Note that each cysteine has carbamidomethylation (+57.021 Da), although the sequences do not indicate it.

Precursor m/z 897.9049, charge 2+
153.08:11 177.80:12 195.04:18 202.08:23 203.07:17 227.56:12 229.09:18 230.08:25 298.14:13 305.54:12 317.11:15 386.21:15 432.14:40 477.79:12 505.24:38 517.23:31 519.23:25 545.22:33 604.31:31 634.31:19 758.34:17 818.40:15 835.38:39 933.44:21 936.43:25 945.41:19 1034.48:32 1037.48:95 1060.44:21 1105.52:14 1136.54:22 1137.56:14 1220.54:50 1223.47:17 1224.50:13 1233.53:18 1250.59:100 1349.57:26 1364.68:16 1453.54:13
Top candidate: SDDNINVTTSNTEEQK
Conf.: high
Chemical formula: C70H115N21O34
Mass error: +2.1 ppm
Explained intensity: 48%
Stretches of unproven order: S1-D2, D3-N4, S10-N11, T12-K16
Assigned peaks:
203.07 b2
230.08 DN internal
386.21 y3-H2O
432.14 b4
517.23 a5
545.22 b5
634.31 y5
758.34 b7
835.38 y7
936.43 y8
1037.48 y9
1136.54 y10
1250.59 y11
Likely co-fragmented peptide: SNDQEDATDDVVENSR (2+, m/z 897.38): b2 202.08, b3 317.11, y4 505.24, y5 604.31, y7 818.40, y9 1034.48, y10 1105.52, y11 1220.54

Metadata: Peptides were produced with trypsin as the protease. Ion dissociation was performed by HCD.